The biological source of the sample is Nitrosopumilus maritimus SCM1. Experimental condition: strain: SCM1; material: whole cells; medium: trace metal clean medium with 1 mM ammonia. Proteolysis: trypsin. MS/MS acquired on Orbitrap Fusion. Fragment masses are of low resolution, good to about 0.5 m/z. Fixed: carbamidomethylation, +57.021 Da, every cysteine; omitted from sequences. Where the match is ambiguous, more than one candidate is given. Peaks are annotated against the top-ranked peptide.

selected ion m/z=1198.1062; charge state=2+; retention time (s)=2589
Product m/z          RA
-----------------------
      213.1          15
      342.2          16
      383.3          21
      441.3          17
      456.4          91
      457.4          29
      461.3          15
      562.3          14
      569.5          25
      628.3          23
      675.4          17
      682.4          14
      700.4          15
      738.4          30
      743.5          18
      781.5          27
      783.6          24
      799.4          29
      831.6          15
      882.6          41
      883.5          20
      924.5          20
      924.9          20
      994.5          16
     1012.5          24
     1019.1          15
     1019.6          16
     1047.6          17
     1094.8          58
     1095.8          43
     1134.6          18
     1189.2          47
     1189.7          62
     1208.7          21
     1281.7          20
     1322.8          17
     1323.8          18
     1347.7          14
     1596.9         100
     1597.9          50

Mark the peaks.
y5	461.3
y6 +T	562.3
y7 +L	675.4
y9 +GV	831.6
y11 +SE	1047.6
y12 +S	1134.6
y13 +F	1281.7
y16 +PAF	1596.9
y20(2+)	1019.1
b4	456.4
b6 +ED	700.4
b7 +V	799.4
b2-H2O	213.1
b3-NH3	342.2
b6-H2O	682.4
b7-H2O	781.5
parent-H2O(2+)	1189.2
b4 isotope	457.4
y16 isotope	1597.9

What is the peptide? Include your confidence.
ETKPEDVPAFFSSEGVLTSLGGK, probability 0.99

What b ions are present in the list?
b4, b6 and b7.

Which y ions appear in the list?
y5, y6, y7, y9, y11, y12, y13, y16 and y20.

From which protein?
pyruvate, phosphate dikinase (Nmar_0951, A9A2D6), residues 433 to 455.